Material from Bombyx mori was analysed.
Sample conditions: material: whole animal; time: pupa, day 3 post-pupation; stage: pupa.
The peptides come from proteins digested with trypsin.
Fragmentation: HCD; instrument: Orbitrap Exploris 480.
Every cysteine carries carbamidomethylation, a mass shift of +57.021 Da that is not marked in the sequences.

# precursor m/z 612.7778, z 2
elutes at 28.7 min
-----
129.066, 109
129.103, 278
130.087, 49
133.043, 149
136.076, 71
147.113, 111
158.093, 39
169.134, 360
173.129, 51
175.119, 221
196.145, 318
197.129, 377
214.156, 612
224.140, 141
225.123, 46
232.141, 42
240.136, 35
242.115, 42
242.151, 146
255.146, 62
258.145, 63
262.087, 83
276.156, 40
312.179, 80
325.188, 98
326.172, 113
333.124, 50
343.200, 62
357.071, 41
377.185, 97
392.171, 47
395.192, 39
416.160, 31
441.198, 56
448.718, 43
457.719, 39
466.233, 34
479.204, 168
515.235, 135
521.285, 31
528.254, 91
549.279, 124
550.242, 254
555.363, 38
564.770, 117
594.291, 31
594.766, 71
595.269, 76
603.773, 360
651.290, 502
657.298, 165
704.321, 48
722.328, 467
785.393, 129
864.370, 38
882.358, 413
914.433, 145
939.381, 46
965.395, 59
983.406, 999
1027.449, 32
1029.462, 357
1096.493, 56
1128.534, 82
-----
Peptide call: QITCATASCGR
Assignment confidence: 0.99
Modified residues: only the fixed ones | Monoisotopic mass: 1223.5387 Da | Mass error: +1.9 ppm | Explained intensity: 56% | Cleavages seen: 10 of 10 | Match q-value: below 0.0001 | Precursor neutral mass: 1223.541 Da | Residues whose order the peaks leave open: none
Annotated peaks:
133.043: immonium C(cam)
158.093: y1-17
175.119: y1
214.156: a2
224.140: b2-18
225.123: b2-17
232.141: y2
242.151: b2
262.087: TC internal
325.188: b3-18
326.172: b3-17
333.124: TCA internal
343.200: b3
392.171: y3
479.204: y4
550.242: y5
603.773: p-18^2
651.290: y6
704.321: y7-18
722.328: y7
882.358: y8
965.395: y9-18
983.406: y9
1096.493: y10